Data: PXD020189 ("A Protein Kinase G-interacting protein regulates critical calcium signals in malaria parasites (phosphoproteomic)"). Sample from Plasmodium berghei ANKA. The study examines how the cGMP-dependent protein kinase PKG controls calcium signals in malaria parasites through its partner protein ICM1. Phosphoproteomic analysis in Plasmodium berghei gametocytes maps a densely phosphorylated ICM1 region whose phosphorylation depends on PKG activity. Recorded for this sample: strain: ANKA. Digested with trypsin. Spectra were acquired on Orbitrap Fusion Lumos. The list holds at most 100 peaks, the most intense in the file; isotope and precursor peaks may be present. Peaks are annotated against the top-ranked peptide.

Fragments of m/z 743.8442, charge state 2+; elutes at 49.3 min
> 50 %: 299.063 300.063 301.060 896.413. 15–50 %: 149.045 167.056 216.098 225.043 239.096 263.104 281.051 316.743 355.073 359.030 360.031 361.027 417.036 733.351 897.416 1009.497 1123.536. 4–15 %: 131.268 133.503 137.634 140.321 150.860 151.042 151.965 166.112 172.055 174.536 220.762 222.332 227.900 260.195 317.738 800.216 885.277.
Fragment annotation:
| m/z | ion |
|---|---|
| 263.10 | b2 |
| 733.35 | y6 |
| 896.41 | y7 |
| 897.42 | y7 M+1 |
| 1009.50 | y8 |
| 1123.54 | y9 |
Best hit: FDTNIYNESVER
Reliability: fairly high, 90%
Could also be: n/a
Theoretical neutral mass: 1485.6736 Da | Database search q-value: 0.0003 | Protein: Uncharacterized protein (PBANKA_0518300, A0A509AJ20) | Protein positions: 488-499 | Protein's organism: Plasmodium berghei | Precursor neutral mass: 1485.674 Da | Order not shown by the fragments: F1-D2, N7-R12